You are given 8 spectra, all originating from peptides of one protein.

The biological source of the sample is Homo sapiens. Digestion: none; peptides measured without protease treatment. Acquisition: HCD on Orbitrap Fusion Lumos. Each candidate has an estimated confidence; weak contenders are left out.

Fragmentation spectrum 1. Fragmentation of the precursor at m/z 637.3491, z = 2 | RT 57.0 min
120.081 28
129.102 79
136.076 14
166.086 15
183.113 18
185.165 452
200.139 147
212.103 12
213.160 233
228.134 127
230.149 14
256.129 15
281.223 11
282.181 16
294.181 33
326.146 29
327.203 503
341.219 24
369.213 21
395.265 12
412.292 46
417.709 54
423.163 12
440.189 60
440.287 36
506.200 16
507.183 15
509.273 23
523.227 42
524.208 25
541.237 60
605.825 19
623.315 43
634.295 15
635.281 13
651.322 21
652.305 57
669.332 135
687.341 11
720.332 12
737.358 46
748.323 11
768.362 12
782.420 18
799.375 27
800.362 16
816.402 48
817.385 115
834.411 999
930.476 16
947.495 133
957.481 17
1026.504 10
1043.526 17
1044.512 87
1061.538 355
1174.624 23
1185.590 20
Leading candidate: VINLPNNNTKF (confidence 0.99)
Ion assignments: 834.411: y7, 327.203: b3, 185.165: a2, 1061.538: y9, 213.160: b2, 200.139: int(IN-CO), 669.332: int(PNNNTK), 947.495: y8, 228.134: int(IN), 817.385: y7-NH3, 1044.512: y9-NH3, 440.189: int(PNNN), 541.237: int(PNNNT), 417.709: y7^2+, 816.402: y7-H2O, 412.292: a4, 737.358: y6, 623.315: y5, 440.287: b4, 294.181: y2, 326.146: int(PNN), 120.081: imm. F, 341.219: int(INL), 509.273: y4, 1174.624: y10, 1043.526: y9-H2O, 930.476: y8-NH3, 166.086: y1, 230.149: int(TK), 720.332: y6-NH3, 212.103: int(PN)

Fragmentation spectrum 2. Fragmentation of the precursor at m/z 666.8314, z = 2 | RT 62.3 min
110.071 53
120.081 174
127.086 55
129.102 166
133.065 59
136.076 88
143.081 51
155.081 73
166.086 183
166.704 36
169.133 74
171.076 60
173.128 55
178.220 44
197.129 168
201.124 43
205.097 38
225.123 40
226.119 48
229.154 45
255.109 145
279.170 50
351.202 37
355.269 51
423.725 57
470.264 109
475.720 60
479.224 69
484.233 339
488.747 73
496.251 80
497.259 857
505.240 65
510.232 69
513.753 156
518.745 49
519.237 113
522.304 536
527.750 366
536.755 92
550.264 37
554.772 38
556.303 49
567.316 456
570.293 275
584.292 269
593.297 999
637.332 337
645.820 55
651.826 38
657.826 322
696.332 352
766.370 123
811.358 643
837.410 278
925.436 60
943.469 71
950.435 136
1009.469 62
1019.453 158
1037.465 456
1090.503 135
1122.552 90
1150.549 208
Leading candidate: (-17.03)-QIDRAEDRSIF (confidence 0.99)
Ion assignments: 497.259: y8^2+, 811.358: b7, 522.304: y4, 1037.465: b9-NH3, 527.750: b9^2+, 696.332: b6, 484.233: b8^2+, 637.332: y5, 657.826: precursor-H2O^2+, 837.410: y7, 584.292: b10^2+, 1150.549: b10-NH3, 166.086: y1, 120.081: imm. F, 197.129: a2, 950.435: b8-NH3, 766.370: y6, 519.237: b9-NH3^2+, 496.251: b4, 488.747: y8-NH3^2+, 479.224: b4-NH3, 475.720: b8-NH3^2+, 173.128: int(SI-CO), 279.170: y2, 518.745: b9-H2O^2+, 201.124: int(SI), 225.123: b2, 554.772: y9^2+, 550.264: b5-NH3

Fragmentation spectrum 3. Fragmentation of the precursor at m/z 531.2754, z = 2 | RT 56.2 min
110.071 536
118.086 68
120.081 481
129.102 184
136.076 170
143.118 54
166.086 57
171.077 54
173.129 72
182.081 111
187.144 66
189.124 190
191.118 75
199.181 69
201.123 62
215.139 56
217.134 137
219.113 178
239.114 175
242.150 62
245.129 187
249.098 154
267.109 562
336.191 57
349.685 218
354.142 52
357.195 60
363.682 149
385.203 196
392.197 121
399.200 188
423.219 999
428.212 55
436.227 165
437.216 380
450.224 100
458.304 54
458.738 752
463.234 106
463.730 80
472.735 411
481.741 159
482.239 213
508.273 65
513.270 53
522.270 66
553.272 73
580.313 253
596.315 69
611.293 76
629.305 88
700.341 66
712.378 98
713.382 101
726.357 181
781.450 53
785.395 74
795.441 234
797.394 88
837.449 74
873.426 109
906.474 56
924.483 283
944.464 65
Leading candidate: HESKPFFAV (confidence 0.99)
Ion assignments: 267.109: b2, 110.071: imm. H, 120.081: imm. F, 472.735: b8^2+, 437.216: b7^2+, 924.483: y8, 580.313: y5, 795.441: y7, 482.239: b4, 189.124: y2, 245.129: int(PF), 726.357: b6, 219.113: int(FA), 239.114: a2, 249.098: b2-H2O, 363.682: b6^2+, 217.134: int(PF-CO), 392.197: int(PFF), 873.426: b7, 463.234: int(PFFA), 463.730: b8-H2O^2+, 191.118: int(FA-CO), 118.086: y1, 522.270: precursor-H2O^2+, 944.464: b8, 336.191: y3, 906.474: y8-H2O, 428.212: b7-H2O^2+, 354.142: b3

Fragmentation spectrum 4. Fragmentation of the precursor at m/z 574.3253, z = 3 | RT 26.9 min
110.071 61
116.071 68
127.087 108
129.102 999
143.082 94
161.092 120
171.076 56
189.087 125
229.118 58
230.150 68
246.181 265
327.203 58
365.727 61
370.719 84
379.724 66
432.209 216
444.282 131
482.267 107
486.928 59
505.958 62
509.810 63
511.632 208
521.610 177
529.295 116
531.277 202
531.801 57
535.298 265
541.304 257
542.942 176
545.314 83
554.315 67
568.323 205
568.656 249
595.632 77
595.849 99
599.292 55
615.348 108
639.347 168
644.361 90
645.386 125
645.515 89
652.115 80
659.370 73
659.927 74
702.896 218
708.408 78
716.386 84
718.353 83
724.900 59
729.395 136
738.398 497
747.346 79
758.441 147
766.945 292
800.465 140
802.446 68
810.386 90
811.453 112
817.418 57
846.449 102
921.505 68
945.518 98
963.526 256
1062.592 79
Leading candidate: STKDVKVYGKGNPTKV (confidence 0.99)
Ion assignments: 738.398: b14^2+, 766.945: y14^2+, 246.181: y2, 541.304: y5-NH3, 963.526: y9, 568.656: precursor-NH3^3+, 702.896: y13^2+, 432.209: b4, 511.632: y14^3+, 568.323: precursor-H2O^3+, 531.277: b5, 639.347: b12^2+, 758.441: b7, 800.465: y8, 729.395: b14-H2O^2+, 444.282: y4, 189.087: b2, 645.386: y12^2+, 161.092: a2, 615.348: y6, 482.267: y9^2+, 595.849: y11^2+, 945.518: y9-H2O, 370.719: b7-H2O^2+, 545.314: y15^3+, 1062.592: y10, 659.370: b6, 230.150: int(TK), 802.446: b15^2+, 921.505: b8, 379.724: b7^2+, 327.203: int(PTK), 531.801: y10^2+, 171.076: b2-H2O

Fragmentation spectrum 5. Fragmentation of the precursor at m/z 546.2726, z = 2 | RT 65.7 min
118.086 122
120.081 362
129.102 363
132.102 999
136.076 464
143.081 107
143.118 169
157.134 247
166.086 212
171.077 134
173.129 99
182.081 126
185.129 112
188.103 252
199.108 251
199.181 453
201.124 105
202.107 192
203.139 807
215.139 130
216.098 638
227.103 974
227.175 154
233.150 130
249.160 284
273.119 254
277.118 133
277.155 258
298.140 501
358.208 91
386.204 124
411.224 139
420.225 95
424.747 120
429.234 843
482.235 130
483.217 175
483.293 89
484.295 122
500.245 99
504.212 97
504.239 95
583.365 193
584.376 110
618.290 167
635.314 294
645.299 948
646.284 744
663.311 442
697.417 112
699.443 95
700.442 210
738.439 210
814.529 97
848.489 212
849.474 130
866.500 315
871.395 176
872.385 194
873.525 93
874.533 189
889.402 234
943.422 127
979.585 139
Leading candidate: NTGLGGYPEAI (confidence 0.99)
Ion assignments: 132.102: y1, 227.103: int(PE), 645.299: b7-H2O, 429.234: y4, 203.139: y2, 646.284: b7-NH3, 216.098: b2, 298.140: int(PEA), 136.076: imm. Y, 663.311: b7, 635.314: a7, 273.119: b3, 188.103: a2, 199.108: int(PE-CO), 889.402: b9, 872.385: b9-NH3, 871.395: b9-H2O, 483.217: b6-NH3, 411.224: y4-H2O, 482.235: b6-H2O, 943.422: b10-NH3, 386.204: b4, 185.129: y2-H2O, 500.245: b6, 358.208: a4

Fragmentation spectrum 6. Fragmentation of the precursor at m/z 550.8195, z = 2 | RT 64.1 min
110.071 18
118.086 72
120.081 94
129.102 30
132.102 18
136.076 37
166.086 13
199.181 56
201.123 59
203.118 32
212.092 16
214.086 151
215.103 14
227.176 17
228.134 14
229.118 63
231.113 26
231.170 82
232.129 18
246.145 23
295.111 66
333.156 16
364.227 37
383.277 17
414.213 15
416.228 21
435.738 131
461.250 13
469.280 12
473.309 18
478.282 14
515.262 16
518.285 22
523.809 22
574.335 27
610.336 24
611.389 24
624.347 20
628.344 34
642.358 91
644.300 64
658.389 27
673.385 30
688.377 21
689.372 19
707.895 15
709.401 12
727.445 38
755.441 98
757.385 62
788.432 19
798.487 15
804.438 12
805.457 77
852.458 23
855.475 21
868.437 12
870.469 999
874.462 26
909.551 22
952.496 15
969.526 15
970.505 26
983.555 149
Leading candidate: LIRDGSIDLV (confidence 0.99)
Ion assignments: 870.469: b8, 983.555: b9, 435.738: b8^2+, 755.441: b7, 642.358: b6, 231.170: y2, 118.086: y1, 229.118: int(ID), 201.123: int(SI), 199.181: a2, 727.445: a7, 874.462: y8, 852.458: b8-H2O, 624.347: b6-H2O, 227.176: b2, 383.277: b3

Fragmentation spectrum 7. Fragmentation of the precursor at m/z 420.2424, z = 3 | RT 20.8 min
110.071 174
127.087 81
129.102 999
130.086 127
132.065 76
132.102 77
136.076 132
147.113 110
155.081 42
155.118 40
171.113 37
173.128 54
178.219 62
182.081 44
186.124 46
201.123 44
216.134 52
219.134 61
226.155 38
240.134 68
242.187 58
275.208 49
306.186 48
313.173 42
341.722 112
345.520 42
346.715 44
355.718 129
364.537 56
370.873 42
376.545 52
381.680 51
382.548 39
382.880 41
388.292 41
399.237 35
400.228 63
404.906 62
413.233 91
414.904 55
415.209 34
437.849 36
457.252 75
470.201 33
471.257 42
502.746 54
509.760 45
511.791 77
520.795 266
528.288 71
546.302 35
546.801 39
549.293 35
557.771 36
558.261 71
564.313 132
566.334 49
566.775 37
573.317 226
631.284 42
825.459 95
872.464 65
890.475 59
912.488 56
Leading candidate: (-17.03)-QKSRKVDSKSL (confidence 0.99)
Ion assignments: 520.795: b9^2+, 564.313: b10^2+, 355.718: b6^2+, 825.459: b7, 413.233: b7^2+, 511.791: b9-H2O^2+, 132.102: y1, 240.134: b2, 219.134: y2, 912.488: b8, 306.186: b5^2+, 346.715: b6-H2O^2+, 201.123: y2-H2O, 155.081: b3-H2O^2+, 549.293: y5

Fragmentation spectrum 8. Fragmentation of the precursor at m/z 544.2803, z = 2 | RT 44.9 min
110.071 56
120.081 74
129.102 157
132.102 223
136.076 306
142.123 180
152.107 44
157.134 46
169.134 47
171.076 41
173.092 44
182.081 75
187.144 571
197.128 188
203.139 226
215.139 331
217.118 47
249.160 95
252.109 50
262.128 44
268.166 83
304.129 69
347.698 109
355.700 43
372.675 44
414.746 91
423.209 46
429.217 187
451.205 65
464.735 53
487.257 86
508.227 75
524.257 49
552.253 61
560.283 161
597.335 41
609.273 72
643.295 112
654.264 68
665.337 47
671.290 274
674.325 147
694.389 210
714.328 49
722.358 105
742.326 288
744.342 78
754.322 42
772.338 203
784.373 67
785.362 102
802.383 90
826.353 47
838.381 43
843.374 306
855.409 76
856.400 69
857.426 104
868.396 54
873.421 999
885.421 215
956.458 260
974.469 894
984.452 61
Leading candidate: ITAQNHGYAL (confidence 0.99)
Ion assignments: 873.421: y8, 974.469: y9, 187.144: a2, 215.139: b2, 136.076: imm. Y, 956.458: b9, 203.139: y2, 132.102: y1, 885.421: b8, 197.128: b2-H2O, 560.283: y5, 674.325: y6, 722.358: b7, 857.426: a8, 785.362: y7-NH3, 802.383: y7, 268.166: b3-H2O, 856.400: y8-NH3, 451.205: int(AQNH), 110.071: imm. H, 868.396: b8-NH3, 252.109: int(NH), 665.337: b6, 173.092: int(TA)

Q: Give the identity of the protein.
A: Carbamoyl-phosphate synthase [ammonia], mitochondrial (CPS1, P31327).

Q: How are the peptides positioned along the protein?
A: NTGLGGYPEAI (74-84), STKDVKVYGKGNPTKV (205-220), ITAQNHGYAL (332-341), HESKPFFAV (366-374), QIDRAEDRSIF (1082-1092), LIRDGSIDLV (1426-1435), VINLPNNNTKF (1435-1445), QKSRKVDSKSL (1478-1488).

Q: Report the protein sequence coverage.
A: A total of 88 of 1500 residues (6%).